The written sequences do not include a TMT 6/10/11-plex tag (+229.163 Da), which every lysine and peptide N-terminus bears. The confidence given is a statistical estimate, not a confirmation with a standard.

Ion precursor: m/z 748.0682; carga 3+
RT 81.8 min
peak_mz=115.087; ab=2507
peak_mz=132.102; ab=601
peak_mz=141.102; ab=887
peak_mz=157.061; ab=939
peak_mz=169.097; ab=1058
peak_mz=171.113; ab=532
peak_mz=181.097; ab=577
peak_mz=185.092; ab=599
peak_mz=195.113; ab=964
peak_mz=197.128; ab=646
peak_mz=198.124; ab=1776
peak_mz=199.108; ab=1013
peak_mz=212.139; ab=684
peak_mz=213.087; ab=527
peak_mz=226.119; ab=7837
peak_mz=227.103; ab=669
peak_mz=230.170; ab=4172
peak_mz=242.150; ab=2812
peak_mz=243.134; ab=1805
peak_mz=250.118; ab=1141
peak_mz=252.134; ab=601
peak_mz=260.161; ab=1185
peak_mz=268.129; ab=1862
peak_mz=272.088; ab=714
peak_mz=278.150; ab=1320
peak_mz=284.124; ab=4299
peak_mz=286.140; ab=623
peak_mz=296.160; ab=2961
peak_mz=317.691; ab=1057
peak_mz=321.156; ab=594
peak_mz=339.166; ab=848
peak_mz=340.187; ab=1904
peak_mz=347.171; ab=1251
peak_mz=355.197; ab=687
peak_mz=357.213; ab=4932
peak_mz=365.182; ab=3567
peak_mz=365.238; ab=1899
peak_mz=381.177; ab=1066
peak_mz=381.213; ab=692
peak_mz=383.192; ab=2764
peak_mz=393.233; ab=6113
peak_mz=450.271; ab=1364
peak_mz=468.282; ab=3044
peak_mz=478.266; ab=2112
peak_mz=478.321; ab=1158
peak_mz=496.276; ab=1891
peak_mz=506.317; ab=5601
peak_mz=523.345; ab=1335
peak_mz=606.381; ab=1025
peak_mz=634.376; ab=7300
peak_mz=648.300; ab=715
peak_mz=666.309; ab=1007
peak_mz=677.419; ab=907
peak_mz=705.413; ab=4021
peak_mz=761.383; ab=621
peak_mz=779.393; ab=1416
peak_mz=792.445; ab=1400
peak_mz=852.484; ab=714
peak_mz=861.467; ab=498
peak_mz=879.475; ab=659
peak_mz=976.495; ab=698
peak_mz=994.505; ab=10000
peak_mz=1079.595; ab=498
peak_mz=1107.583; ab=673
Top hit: YLQASSDIPADPPTSLPQI (0.99)
Modified residues: only the fixed ones
Formula: C98[13C]4H161N22[15N]O33
Error: +4.3 ppm
Matched intensity: 77%
Bonds covered: 12 of 18
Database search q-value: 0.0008
Protein match: Glucose-6-phosphate isomerase (KIW84_011990, A0A9D5BGD5)
Protein positions: 560-578
Assigned peaks:
peak_mz=115.087; ab=2507; annotation=n/a
peak_mz=132.102; ab=601; annotation=y1
peak_mz=141.102; ab=887; annotation=internal-PA-CO
peak_mz=157.061; ab=939; annotation=n/a
peak_mz=169.097; ab=1058; annotation=internal-PA
peak_mz=171.113; ab=532; annotation=internal-PT-CO
peak_mz=181.097; ab=577; annotation=internal-PT-H2O
peak_mz=185.092; ab=599; annotation=internal-DP-CO
peak_mz=195.113; ab=964; annotation=internal-PP
peak_mz=197.128; ab=646; annotation=n/a
peak_mz=198.124; ab=1776; annotation=internal-PQ-CO
peak_mz=199.108; ab=1013; annotation=internal-PT
peak_mz=212.139; ab=684; annotation=n/a
peak_mz=213.087; ab=527; annotation=internal-DP
peak_mz=226.119; ab=7837; annotation=internal-PQ
peak_mz=227.103; ab=669; annotation=n/a
peak_mz=230.170; ab=4172; annotation=intact tag
peak_mz=242.150; ab=2812; annotation=y2-H2O
peak_mz=243.134; ab=1805; annotation=y2-NH3
peak_mz=250.118; ab=1141; annotation=n/a
peak_mz=252.134; ab=601; annotation=n/a
peak_mz=260.161; ab=1185; annotation=y2
peak_mz=268.129; ab=1862; annotation=internal-PTS-H2O
peak_mz=272.088; ab=714; annotation=n/a
peak_mz=278.150; ab=1320; annotation=internal-PPT-H2O
peak_mz=284.124; ab=4299; annotation=internal-PAD
peak_mz=286.140; ab=623; annotation=internal-PTS
peak_mz=296.160; ab=2961; annotation=internal-PPT
peak_mz=317.691; ab=1057; annotation=n/a
peak_mz=321.156; ab=594; annotation=n/a
peak_mz=339.166; ab=848; annotation=n/a
peak_mz=340.187; ab=1904; annotation=y3-NH3
peak_mz=347.171; ab=1251; annotation=n/a
peak_mz=355.197; ab=687; annotation=n/a
peak_mz=357.213; ab=4932; annotation=y3
peak_mz=365.182; ab=3567; annotation=n/a
peak_mz=365.238; ab=1899; annotation=a1
peak_mz=381.177; ab=1066; annotation=internal-PADP
peak_mz=381.213; ab=692; annotation=n/a
peak_mz=383.192; ab=2764; annotation=internal-PPTS
peak_mz=393.233; ab=6113; annotation=b1
peak_mz=450.271; ab=1364; annotation=n/a
peak_mz=468.282; ab=3044; annotation=n/a
peak_mz=478.266; ab=2112; annotation=n/a
peak_mz=478.321; ab=1158; annotation=a2
peak_mz=496.276; ab=1891; annotation=internal-PPTSL
peak_mz=506.317; ab=5601; annotation=b2
peak_mz=523.345; ab=1335; annotation=n/a
peak_mz=606.381; ab=1025; annotation=a3
peak_mz=634.376; ab=7300; annotation=b3
peak_mz=648.300; ab=715; annotation=n/a
peak_mz=666.309; ab=1007; annotation=n/a
peak_mz=677.419; ab=907; annotation=a4
peak_mz=705.413; ab=4021; annotation=b4
peak_mz=761.383; ab=621; annotation=n/a
peak_mz=779.393; ab=1416; annotation=n/a
peak_mz=792.445; ab=1400; annotation=b5
peak_mz=852.484; ab=714; annotation=y8
peak_mz=861.467; ab=498; annotation=b6-H2O
peak_mz=879.475; ab=659; annotation=b6
peak_mz=976.495; ab=698; annotation=b7-H2O
peak_mz=994.505; ab=10000; annotation=b7
peak_mz=1079.595; ab=498; annotation=a8
peak_mz=1107.583; ab=673; annotation=b8

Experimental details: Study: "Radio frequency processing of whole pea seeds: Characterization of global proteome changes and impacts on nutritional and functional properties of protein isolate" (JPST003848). Taxon: Lathyrus oleraceus subsp. oleraceus. Conditions of this sample: material: seed protein isolate. The protease used was trypsin. Recorded with HCD fragmentation (instrument: Q Exactive).